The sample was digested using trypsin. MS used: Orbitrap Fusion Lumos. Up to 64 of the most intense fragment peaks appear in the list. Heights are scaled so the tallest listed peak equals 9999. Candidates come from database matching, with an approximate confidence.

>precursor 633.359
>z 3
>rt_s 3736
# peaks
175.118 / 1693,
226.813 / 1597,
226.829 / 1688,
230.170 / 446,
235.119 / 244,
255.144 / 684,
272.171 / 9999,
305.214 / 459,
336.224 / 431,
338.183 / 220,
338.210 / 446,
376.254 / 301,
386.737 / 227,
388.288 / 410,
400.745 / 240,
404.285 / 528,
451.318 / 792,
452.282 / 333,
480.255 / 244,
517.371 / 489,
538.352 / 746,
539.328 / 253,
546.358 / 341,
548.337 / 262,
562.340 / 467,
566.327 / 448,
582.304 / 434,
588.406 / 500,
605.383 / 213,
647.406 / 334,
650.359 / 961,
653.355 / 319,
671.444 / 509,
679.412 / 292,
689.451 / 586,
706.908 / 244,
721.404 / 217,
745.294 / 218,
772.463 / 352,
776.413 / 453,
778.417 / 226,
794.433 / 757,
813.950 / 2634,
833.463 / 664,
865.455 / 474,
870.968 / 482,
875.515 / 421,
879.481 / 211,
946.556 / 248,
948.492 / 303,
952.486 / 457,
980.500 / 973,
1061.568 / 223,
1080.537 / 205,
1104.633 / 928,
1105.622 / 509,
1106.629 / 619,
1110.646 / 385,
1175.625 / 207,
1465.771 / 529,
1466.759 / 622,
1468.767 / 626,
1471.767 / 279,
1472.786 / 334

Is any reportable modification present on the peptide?
Yes, namely a TMTpro tag on the N-terminus, a TMTpro tag on K7 and deamidation on N9.

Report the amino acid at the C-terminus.
Arginine (R)

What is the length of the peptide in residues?
11 amino acid residues.

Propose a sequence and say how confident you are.
[+304.2071]-FNIDADK[+304.2071]VN[+0.9840]PR (99%)

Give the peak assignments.
y2 at 272.17, b9++ at 813.95, y1 at 175.12, b6 at 980.50, y7 at 1104.63, b4 at 794.43, y2-NH3 at 255.14, intact tag at 305.21, b2 at 566.33, internal DK[+304.2071]V at 647.41, b1 at 452.28, b3 at 679.41, internal DK[+304.2071] at 548.34, b7++ at 706.91

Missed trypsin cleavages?
n = 1; after K7.

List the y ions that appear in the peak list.
y1, y2 and y7.

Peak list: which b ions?
b1, b2, b3, b4, b6, b7 and b9.